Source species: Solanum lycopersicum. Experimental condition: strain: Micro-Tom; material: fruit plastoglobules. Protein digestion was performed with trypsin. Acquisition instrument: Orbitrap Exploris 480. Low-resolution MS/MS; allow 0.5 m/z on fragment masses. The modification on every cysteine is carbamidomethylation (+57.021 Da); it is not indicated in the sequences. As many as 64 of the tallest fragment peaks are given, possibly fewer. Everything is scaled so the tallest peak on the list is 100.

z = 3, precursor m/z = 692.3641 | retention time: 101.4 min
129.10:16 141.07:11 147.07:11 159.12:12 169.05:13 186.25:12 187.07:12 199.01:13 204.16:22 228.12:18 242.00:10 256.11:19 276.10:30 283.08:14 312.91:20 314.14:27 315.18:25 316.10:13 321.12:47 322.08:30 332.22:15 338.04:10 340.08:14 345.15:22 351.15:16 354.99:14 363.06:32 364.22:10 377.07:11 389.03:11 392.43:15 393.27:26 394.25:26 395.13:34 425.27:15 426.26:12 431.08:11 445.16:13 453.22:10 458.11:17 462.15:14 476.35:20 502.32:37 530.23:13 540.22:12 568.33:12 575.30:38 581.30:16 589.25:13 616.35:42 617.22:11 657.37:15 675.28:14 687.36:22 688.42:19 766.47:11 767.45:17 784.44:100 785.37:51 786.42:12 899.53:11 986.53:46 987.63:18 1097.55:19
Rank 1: VSFQLISSVQSDPANGLQGK - very high
Mods: none
Molecular formula: C90H147N25O31
Theoretical neutral mass: 2074.0695 Da
Bonds covered: 11 of 19
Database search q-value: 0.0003
Order taken from the database: V1-Q4, I6-Q10, G16-L17
Annotated peaks:
y1	147.07
y2	204.16
y3	332.22
y5	502.32
y6	616.35
y7	687.36
y8	784.44
y9	899.53
y10	986.53
b4	462.15
b5	575.30
y1-H2O	129.10
y8-H2O	766.47
y8-NH3	767.45
y11-NH3	1097.55
a2	159.12
y4 or b4-NH3	445.16
y6 M+1	617.22
y8 M+1	785.37
y10 M+1	987.63